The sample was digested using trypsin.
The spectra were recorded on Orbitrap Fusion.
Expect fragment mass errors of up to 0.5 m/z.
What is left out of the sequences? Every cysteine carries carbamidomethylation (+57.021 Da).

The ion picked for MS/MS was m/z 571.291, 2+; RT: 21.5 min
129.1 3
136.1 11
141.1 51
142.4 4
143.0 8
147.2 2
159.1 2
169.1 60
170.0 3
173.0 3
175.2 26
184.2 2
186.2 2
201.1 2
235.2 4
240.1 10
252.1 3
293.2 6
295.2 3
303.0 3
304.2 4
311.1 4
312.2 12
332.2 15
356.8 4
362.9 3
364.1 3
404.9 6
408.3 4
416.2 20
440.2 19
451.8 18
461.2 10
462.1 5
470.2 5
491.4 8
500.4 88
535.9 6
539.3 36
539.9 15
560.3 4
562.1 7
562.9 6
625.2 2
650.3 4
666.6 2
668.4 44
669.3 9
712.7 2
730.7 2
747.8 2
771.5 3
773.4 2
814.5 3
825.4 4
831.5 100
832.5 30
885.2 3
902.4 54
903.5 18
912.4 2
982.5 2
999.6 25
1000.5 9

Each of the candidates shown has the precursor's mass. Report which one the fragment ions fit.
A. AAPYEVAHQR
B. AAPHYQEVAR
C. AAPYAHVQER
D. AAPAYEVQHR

D (AAPAYEVQHR). b and y ions matched in the spectrum: 10 for A, 10 for B, 10 for C and 15 for D.

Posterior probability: 99%
Labelled peaks: 136.1 Imm-Y, 143.0 b2, 175.2 y1, 240.1 b3, 293.2 b4-H2O, 295.2 y2-NH3, 311.1 b4, 312.2 y2, 416.2 y6²⁺, 440.2 y3, 451.8 y7²⁺, 500.4 y8²⁺, 535.9 y9²⁺, 539.3 y4, 650.3 y5-H2O, 668.4 y5, 669.3 y5 iso1, 814.5 y6-NH3, 831.5 y6, 832.5 y6 iso1, 902.4 y7, 903.5 y7 iso1, 982.5 y8-NH3, 999.6 y8, 1000.5 y8 iso1